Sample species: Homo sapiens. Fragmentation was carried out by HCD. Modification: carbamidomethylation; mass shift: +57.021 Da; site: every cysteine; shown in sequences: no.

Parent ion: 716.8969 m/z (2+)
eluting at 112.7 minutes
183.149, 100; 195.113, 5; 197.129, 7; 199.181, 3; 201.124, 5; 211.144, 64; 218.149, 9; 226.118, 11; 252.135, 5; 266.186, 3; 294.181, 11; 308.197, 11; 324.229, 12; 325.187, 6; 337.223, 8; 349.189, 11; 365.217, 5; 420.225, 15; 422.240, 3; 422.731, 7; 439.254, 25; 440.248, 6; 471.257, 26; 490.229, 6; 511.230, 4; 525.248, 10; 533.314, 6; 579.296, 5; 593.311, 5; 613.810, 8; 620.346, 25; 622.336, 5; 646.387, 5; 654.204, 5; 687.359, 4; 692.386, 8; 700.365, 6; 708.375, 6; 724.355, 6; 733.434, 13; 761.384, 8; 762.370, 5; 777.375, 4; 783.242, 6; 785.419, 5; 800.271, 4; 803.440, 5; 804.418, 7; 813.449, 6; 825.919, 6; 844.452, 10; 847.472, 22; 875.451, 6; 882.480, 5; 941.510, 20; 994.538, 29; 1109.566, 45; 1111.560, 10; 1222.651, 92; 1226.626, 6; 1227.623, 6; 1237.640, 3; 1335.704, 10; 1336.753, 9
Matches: {"PILDFNISLAMAK": "firm, 99%"}
Mods: none
Precursor mass error: -0.2 ppm
Share of listed intensity explained: 62%
Source protein: Na(+)/H(+) exchange regulatory cofactor NHE-RF1 (NHERF1, O14745)
Residues the ladder does not order: P1-I2, A12-K13
Fragment ions:
183.149, 100 (a2); 195.113, 5 (unassigned); 197.129, 7 (unassigned); 199.181, 3 (unassigned); 201.124, 5 (y2-NH3); 211.144, 64 (b2); 218.149, 9 (y2); 226.118, 11 (unassigned); 252.135, 5 (unassigned); 266.186, 3 (unassigned); 294.181, 11 (unassigned); 308.197, 11 (unassigned); 324.229, 12 (b3); 325.187, 6 (unassigned); 337.223, 8 (unassigned); 349.189, 11 (y3); 365.217, 5 (unassigned); 420.225, 15 (y4); 422.240, 3 (unassigned); 422.731, 7 (unassigned); 439.254, 25 (b4); 440.248, 6 (unassigned); 471.257, 26 (unassigned); 490.229, 6 (int. LDFN); 511.230, 4 (unassigned); 525.248, 10 (unassigned); 533.314, 6 (y5); 579.296, 5 (unassigned); 593.311, 5 (unassigned); 613.810, 8 (unassigned); 620.346, 25 (y6); 622.336, 5 (unassigned); 646.387, 5 (unassigned); 654.204, 5 (unassigned); 687.359, 4 (unassigned); 692.386, 8 (unassigned); 700.365, 6 (b6); 708.375, 6 (prec-NH3 2+); 724.355, 6 (unassigned); 733.434, 13 (y7); 761.384, 8 (unassigned); 762.370, 5 (unassigned); 777.375, 4 (unassigned); 783.242, 6 (unassigned); 785.419, 5 (unassigned); 800.271, 4 (unassigned); 803.440, 5 (unassigned); 804.418, 7 (unassigned); 813.449, 6 (b7); 825.919, 6 (unassigned); 844.452, 10 (unassigned); 847.472, 22 (y8); 875.451, 6 (unassigned); 882.480, 5 (b8-H2O); 941.510, 20 (unassigned); 994.538, 29 (y9); 1109.566, 45 (y10); 1111.560, 10 (unassigned); 1222.651, 92 (y11); 1226.626, 6 (unassigned); 1227.623, 6 (unassigned); 1237.640, 3 (unassigned); 1335.704, 10 (unassigned); 1336.753, 9 (unassigned)